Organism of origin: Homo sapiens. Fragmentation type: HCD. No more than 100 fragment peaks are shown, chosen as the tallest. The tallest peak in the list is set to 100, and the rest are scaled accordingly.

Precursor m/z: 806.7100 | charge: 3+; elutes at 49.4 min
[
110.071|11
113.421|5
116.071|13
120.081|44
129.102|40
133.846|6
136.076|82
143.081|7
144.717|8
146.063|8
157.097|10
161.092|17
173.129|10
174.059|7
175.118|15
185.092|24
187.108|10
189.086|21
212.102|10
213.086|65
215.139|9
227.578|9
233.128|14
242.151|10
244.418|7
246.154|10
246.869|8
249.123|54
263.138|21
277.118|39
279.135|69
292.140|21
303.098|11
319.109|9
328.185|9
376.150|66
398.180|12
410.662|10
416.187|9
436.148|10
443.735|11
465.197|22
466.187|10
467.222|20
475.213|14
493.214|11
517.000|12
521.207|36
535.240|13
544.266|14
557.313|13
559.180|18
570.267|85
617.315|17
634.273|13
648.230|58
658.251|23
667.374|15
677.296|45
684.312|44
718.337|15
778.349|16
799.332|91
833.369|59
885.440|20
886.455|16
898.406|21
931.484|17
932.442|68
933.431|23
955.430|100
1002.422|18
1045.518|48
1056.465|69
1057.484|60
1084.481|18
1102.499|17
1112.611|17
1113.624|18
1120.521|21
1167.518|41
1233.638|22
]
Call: STPSGFTLDDVIQ[+0.9840]TGVDNPGHPY
Reliability: tentative, 45%
Also possible: STPSGFTLDDVIQTGVDNPGHPY isolated at M+1 (tentative, 45%)
Protein match: Creatine kinase B-type (CKB, P12277)
Fragment matches for the leading candidate:
  110.07 imm(H)
  120.08 imm(F)
  136.08 imm(Y)
  161.09 a2
  189.09 b2
  279.14 y2
  292.14 internal PGH
  328.19 internal DVI
  398.18 y3-H2O
  416.19 y3
  570.27 y5
  684.31 y6
  799.33 y7
  898.41 y8
  955.43 y9
  1056.47 y10
  1102.50 b11-H2O
  1120.52 b11
  1167.52 y11-H2O